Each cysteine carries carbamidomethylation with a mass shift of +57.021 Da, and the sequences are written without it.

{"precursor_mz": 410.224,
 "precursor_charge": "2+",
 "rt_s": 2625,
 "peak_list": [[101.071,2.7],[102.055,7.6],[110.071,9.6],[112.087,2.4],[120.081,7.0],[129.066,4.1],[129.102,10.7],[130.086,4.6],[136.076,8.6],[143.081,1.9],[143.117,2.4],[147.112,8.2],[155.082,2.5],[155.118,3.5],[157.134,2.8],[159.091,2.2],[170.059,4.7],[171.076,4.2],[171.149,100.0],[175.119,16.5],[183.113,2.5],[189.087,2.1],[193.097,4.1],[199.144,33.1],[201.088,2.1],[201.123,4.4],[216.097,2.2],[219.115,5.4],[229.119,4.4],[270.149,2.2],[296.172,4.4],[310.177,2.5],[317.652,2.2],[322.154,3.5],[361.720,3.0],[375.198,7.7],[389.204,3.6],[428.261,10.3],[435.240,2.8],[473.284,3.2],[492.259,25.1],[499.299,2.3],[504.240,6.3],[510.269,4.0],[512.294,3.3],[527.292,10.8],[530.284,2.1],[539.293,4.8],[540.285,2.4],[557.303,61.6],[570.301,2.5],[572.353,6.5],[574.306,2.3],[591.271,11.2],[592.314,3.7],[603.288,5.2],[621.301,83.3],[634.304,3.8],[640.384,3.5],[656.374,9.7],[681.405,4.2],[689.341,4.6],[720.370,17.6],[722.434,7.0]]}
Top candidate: VVEGLM(+15.99)R
Assignment confidence: confident, 99%
PTMs: oxidation on M6
Chemical formula: C34H62N10O11S
Matched intensity: 65%
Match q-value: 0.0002
Observed mass: 818.433 Da
Fragment assignments: 175.119: y1; 322.154: y2; 435.240: y3; 492.259: y4; 621.301: y5; 720.370: y6; 199.144: b2; 428.261: y4-CH4SO; 557.303: y5-CH4SO; 603.288: y5-H2O; 656.374: y6-CH4SO; 310.177: b3-H2O; 171.149: a2; 201.123: VE-CO internal; 229.119: VE internal; 102.055: imm E; 112.087: imm R-NH3

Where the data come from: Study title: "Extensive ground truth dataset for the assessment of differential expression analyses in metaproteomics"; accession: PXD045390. The protease here was trypsin. The instrument in this experiment was Orbitrap Exploris 480; ions were fragmented by HCD.